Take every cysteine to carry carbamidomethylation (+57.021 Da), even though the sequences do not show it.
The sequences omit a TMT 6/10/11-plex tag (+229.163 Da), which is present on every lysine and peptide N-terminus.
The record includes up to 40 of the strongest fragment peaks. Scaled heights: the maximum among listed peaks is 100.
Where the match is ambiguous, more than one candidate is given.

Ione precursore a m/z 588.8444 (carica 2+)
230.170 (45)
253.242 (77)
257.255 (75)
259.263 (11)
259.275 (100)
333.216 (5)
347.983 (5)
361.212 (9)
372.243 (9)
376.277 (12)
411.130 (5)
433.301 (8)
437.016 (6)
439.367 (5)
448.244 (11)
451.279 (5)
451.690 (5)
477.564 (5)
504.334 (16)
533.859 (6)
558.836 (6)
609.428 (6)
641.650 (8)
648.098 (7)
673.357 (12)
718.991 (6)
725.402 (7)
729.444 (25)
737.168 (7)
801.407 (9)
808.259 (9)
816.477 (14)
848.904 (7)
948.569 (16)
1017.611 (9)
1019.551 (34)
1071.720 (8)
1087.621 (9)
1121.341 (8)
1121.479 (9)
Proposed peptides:
  MSPQAGK, secure, 99%
Intensity explained: 26% | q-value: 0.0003 | Protein's organism: Mytilus galloprovincialis | Measured neutral mass: 1175.674 Da | Order taken from the database: P3-Q4
Interpreted peaks: 230.170 (whole tag); 333.216 (a1); 361.212 (b1); 376.277 (y1); 433.301 (y2); 448.244 (b2); 504.334 (y3); 673.357 (b4); 729.444 (y5); 801.407 (b6); 816.477 (y6)

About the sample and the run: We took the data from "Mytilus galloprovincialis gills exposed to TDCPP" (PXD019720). The sample was prepared from Mytilus galloprovincialis. Digestion of the proteins employed trypsin. Which instrument? LTQ Orbitrap Elite.